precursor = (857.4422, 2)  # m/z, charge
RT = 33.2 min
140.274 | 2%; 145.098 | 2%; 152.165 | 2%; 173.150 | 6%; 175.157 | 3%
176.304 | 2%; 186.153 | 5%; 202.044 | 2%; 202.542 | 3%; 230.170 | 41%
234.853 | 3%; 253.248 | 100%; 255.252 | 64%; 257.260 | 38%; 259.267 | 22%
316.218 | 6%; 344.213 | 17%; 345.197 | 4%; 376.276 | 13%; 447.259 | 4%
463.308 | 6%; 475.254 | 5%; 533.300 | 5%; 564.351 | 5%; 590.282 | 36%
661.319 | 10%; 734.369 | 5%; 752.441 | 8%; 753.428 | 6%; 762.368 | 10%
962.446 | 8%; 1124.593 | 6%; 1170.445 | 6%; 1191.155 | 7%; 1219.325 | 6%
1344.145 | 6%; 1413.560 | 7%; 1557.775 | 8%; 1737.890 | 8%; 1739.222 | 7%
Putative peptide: [TMT6plex]-NMDATAESTTSK[TMT6plex]
Posterior probability: 99%
Could also be: nothing close
PTMs: a TMT 6/10/11-plex tag on the N-terminus and a TMT 6/10/11-plex tag on K12; Elemental formula: C64[13C]8H122N16[15N]2O27S; Monoisotopic mass: 1712.8657 Da; Mass error: +2.4 ppm; Explained intensity: 36%; Bonds covered: 9 of 11; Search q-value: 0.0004; Observed mass: 1712.870 Da
Assignments:
140.274 | 2% <unassigned>; 145.098 | 2% <unassigned>; 152.165 | 2% <unassigned>; 173.150 | 6% <unassigned>; 175.157 | 3% <unassigned>
176.304 | 2% <unassigned>; 186.153 | 5% <unassigned>; 202.044 | 2% <unassigned>; 202.542 | 3% <unassigned>; 230.170 | 41% <cleaved tag>
234.853 | 3% <unassigned>; 253.248 | 100% <unassigned>; 255.252 | 64% <unassigned>; 257.260 | 38% <unassigned>; 259.267 | 22% <unassigned>
316.218 | 6% <a1>; 344.213 | 17% <b1>; 345.197 | 4% <unassigned>; 376.276 | 13% <y1>; 447.259 | 4% <a2>
463.308 | 6% <y2>; 475.254 | 5% <b2>; 533.300 | 5% <unassigned>; 564.351 | 5% <y3>; 590.282 | 36% <b3>
661.319 | 10% <b4>; 734.369 | 5% <a5>; 752.441 | 8% <y5>; 753.428 | 6% <unassigned>; 762.368 | 10% <b5>
962.446 | 8% <b7>; 1124.593 | 6% <y9>; 1170.445 | 6% <unassigned>; 1191.155 | 7% <unassigned>; 1219.325 | 6% <unassigned>
1344.145 | 6% <unassigned>; 1413.560 | 7% <unassigned>; 1557.775 | 8% <unassigned>; 1737.890 | 8% <unassigned>; 1739.222 | 7% <unassigned>

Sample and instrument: Species sampled: Lathyrus oleraceus subsp. oleraceus. The sample: material: seed protein isolate. Digestion of the proteins employed trypsin. Acquisition instrument: Q Exactive.